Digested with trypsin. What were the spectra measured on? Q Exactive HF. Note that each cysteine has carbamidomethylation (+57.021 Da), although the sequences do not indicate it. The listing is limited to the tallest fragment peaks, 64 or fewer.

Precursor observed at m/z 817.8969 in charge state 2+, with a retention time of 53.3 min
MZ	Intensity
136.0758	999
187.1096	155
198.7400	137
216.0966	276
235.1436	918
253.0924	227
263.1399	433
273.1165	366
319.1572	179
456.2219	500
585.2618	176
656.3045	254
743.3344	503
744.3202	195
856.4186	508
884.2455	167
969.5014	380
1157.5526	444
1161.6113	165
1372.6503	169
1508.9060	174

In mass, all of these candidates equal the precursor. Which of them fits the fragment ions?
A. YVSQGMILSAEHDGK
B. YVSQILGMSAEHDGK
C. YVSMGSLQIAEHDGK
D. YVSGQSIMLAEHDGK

Option A, YVSQGMILSAEHDGK. How many b and y ions does each candidate match? 10 for A, 8 for B, 6 for C and 6 for D.

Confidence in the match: 0.99
Assignments:
136.0758  imm(Y)
187.1096  y2-17
216.0966  int. SQ
235.1436  a2
253.0924  int. HD
263.1399  b2
319.1572  y3
456.2219  y4
585.2618  y5
656.3045  y6
743.3344  y7
856.4186  y8
969.5014  y9
1157.5526  y11
1372.6503  y13